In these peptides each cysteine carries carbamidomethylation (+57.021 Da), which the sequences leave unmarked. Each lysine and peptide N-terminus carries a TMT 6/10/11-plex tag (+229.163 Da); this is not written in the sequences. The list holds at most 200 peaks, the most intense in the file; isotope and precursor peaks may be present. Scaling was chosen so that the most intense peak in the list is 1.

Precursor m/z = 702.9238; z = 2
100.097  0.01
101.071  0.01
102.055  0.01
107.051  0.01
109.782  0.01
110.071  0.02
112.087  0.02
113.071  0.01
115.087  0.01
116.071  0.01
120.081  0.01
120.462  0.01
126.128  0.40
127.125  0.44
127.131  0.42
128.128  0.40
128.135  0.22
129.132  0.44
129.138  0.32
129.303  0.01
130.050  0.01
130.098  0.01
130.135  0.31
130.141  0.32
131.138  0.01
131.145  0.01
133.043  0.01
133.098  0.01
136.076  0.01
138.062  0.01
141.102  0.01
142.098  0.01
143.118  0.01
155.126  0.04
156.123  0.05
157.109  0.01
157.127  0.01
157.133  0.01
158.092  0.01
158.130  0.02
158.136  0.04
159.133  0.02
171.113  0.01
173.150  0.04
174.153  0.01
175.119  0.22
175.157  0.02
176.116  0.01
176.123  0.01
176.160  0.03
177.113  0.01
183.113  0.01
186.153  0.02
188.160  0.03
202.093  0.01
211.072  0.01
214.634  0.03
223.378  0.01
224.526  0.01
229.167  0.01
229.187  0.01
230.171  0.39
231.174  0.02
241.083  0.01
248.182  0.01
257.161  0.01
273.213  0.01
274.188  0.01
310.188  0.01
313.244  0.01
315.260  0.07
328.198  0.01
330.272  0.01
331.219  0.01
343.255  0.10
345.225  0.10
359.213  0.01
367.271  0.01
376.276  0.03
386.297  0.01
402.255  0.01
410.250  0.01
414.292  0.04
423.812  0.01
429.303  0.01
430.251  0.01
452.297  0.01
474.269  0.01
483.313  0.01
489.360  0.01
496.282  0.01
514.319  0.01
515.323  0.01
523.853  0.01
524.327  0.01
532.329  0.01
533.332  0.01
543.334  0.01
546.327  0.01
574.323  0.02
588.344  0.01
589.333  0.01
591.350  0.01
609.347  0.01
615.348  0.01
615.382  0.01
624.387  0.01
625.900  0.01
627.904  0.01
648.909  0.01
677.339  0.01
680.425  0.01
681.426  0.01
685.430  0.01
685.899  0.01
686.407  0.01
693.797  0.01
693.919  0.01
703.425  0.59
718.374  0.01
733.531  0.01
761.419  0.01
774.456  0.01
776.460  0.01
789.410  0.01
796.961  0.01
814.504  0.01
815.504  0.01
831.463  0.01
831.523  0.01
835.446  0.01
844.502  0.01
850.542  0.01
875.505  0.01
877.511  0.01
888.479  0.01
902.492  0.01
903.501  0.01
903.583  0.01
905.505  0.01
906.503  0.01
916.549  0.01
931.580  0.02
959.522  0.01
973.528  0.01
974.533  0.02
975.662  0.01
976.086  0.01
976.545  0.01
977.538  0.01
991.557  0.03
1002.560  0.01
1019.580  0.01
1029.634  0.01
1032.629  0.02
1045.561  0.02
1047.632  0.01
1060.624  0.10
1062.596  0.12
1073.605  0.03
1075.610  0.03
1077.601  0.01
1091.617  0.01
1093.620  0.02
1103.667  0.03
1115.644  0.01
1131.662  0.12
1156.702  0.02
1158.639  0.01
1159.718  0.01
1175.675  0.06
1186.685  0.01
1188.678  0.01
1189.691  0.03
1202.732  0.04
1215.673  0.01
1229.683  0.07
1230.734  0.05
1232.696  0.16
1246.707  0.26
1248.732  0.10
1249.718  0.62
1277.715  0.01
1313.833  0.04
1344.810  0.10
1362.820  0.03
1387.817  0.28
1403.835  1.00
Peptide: LACKEAVR
ID confidence: almost certain
Formula: C55[13C]8H111N15[15N]2O16S
Bond coverage: 7 of 7
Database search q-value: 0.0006
Protein's organism: Homo sapiens
Measured neutral mass: 1403.833 Da
Ion assignments: 127.125 = reporter; 129.132 = reporter; 127.131 = reporter; 126.128 = reporter; 128.128 = reporter; 230.171 = cleaved tag; 129.138 = reporter; 130.141 = reporter; 130.135 = reporter; 175.119 = y1; 128.135 = reporter; 1131.662 = b6; 1062.596 = y7; 1060.624 = b5; 343.255 = b1; 345.225 = y3; 315.260 = a1; 1230.734 = b7; 1202.732 = a7; 414.292 = b2; 1103.667 = a6; 991.557 = y6; 974.533 = y6-NH3; 1032.629 = a5; 231.174 = cleaved tag isotope; 1045.561 = y7-NH3; 112.087 = R-NH3 immonium; 931.580 = b4; 574.323 = b3; 158.092 = y1-NH3; 274.188 = y2; 474.269 = y4; 386.297 = a2; 131.138 = reporter; 693.919 = prec-H2O++; 903.583 = a4; 718.374 = int. ACKE; 176.123 = y1 isotope; 496.282 = y6++; 131.145 = reporter; 157.109 = y1-H2O; 546.327 = a3; 257.161 = y2-NH3; 102.055 = E immonium; 831.523 = y5; 328.198 = y3-NH3; 589.333 = int. ACK; 133.043 = C(cam) immonium; 815.504 = y5-NH3 isotope; 814.504 = y5-NH3

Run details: Sampled organism(s): Homo sapiens. Experimental condition: strain: iPSC line with NKX2-1 GFP and SFTPC tdTomato reporters; material: iPSC-derived alveolar epithelial type 2 cells; genotype: doxycycline-inducible KRAS G12D in AAVS1; extract: whole proteome; tmt mix: doxycycline vs vehicle. The protein sample was treated with trypsin for digestion. The spectra were recorded on Q Exactive HF-X. Fragment peaks have been charge-reduced to 1+ wherever their charge could be determined.